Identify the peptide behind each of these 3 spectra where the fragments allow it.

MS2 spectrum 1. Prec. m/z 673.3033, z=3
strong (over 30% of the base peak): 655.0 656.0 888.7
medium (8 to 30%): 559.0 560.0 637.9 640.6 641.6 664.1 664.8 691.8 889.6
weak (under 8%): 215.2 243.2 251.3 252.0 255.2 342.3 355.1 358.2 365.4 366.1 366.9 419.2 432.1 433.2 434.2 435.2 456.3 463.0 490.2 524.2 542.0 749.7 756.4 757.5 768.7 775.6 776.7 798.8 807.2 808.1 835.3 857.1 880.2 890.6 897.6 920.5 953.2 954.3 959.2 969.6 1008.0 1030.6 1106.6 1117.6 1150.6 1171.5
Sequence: none found

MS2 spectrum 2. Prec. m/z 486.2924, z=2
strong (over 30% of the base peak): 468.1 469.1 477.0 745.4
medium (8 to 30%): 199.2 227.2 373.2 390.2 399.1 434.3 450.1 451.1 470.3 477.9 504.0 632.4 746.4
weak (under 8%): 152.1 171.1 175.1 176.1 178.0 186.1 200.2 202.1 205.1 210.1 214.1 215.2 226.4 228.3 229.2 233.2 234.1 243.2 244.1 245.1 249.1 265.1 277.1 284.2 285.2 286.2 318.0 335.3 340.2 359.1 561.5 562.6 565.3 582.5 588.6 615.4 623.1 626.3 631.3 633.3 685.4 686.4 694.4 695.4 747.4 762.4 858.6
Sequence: LLIELNEK (70%); other (30%)
What each peak is:
y3 390.2
y5 632.4
y6 745.4
y7 858.6
b2 227.2
b3 340.2
b4 469.1
b5 582.5
a2 199.2
y3-NH3 or y6(2+) 373.2
precursor-H2O(2+) 477.0
b4 iso1 470.3
y5 iso1 633.3
y6 iso1 746.4

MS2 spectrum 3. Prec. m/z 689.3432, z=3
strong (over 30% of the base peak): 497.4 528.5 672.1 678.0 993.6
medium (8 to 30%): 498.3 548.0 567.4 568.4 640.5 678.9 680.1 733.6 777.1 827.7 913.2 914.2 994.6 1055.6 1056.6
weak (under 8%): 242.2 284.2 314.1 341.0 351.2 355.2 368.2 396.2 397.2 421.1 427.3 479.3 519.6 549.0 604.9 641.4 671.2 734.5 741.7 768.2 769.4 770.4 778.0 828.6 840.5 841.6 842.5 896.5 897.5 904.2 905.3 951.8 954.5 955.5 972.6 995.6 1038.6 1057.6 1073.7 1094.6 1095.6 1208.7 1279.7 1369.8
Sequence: QLGNTSSVANTPSEIPDAHK (99%)
Bonds covered: 12 of 19; Order not fixed by the main ion series: Q1-L2, G3-N4, S7-V8, S13-I15, P16-D17, H19-K20
What each peak is:
y2 284.2
y3 355.2
y5 567.4
y8 896.5
y9 993.6
y9(2+) 497.4
y10 1094.6
y10(2+) 548.0
y11 1208.7
y11(2+) 604.9
y12 1279.7
y12(2+) 640.5
y14(2+) 733.6
y15(2+) 777.1
y16(2+) 827.7
y18(2+) 913.2
b2 242.2
b10 972.6
b11 1073.7
y15-H2O(2+) 768.2
b4-NH3 396.2
b8-H2O 769.4
b9-H2O 840.5
b10-H2O 954.5
b11-H2O 1055.6
b11-H2O(2+) 528.5
b15-H2O(2+) 741.7
b4-NH3 iso1 397.2
y5 iso1 568.4
y8 iso1 897.5
y9 iso1 994.6
b11-H2O iso1 1056.6

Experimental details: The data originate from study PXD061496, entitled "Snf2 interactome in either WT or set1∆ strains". Sample origin: Saccharomyces cerevisiae. Proteolysis: trypsin. Mass spectrometer: Orbitrap Fusion. Fragment masses are of low resolution, good to about 0.5 m/z.